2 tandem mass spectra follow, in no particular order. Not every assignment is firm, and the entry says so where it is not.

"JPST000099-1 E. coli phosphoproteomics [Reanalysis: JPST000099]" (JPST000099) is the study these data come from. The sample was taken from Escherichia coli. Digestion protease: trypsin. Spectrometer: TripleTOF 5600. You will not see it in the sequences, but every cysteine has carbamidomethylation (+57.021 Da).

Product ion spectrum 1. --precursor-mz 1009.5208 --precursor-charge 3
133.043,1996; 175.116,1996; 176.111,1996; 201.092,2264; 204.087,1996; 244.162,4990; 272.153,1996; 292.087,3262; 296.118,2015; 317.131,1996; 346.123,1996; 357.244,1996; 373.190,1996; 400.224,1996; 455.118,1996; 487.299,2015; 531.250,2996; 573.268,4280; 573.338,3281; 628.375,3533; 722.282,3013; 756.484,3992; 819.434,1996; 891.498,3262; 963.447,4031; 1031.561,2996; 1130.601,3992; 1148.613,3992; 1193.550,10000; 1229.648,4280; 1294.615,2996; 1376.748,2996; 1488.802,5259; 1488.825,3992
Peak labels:
mz,ion
133.04,immonium C(cam)
244.16,y_2
357.24,y_3
373.19,internal AGLM
628.38,b_6
963.45,y_8
1130.60,b_11-H2O
1148.61,b_11
1193.55,y_10
1229.65,b_12-H2O
1294.62,y_11
1488.83,b_15
Assignment: VTRSALQYAASVAGLMITTECMVTDLPK
Match confidence: probable

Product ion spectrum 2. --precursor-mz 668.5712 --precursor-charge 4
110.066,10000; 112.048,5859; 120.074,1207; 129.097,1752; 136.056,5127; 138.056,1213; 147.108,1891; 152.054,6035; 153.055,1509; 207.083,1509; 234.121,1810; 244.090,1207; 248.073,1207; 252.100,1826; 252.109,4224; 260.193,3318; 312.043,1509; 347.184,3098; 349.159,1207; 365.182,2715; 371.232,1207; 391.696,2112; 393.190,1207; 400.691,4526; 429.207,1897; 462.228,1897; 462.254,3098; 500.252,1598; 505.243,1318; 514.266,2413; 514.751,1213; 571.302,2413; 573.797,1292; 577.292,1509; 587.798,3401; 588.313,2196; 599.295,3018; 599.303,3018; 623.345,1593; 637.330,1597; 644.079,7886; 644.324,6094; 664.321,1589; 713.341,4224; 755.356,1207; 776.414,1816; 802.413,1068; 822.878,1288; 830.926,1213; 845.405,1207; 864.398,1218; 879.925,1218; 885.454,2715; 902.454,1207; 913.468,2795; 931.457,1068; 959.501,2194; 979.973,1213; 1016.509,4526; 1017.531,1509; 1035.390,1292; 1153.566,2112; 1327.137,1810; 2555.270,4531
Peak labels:
mz,ion
252.11,b_2
260.19,y_2
347.18,b_3-H2O
371.23,y_3-H2O
391.70,b_7-H2O++
400.69,b_7++
462.25,b_4
505.24,b_9-H2O++
514.27,b_9++
571.30,y_5-NH3
577.29,y_12-H3PO4++
587.80,b_10++
599.30,b_5
637.33,b_11++
644.08,prec-H3PO4++++
644.32,prec-H3PO4++++ M+1
664.32,prec-NH3++++
713.34,b_6
776.41,y_7
822.88,y_15++
845.41,y_23+++
902.45,y_9-H3PO4
913.47,b_8
979.97,y_18++
1016.51,y_11-H3PO4
1153.57,y_12-H3PO4
Assignment: HNLPHNSLNFVFHGGS[Phospho]GSTAQEIK
Match confidence: possible
Also possible: HNLPHNSLNFVFHGGSGS[Phospho]TAQEIK, unlikely; HNLPHNSLNFVFHGGSGST[Phospho]AQEIK, unlikely
These differ only in where the modification sits.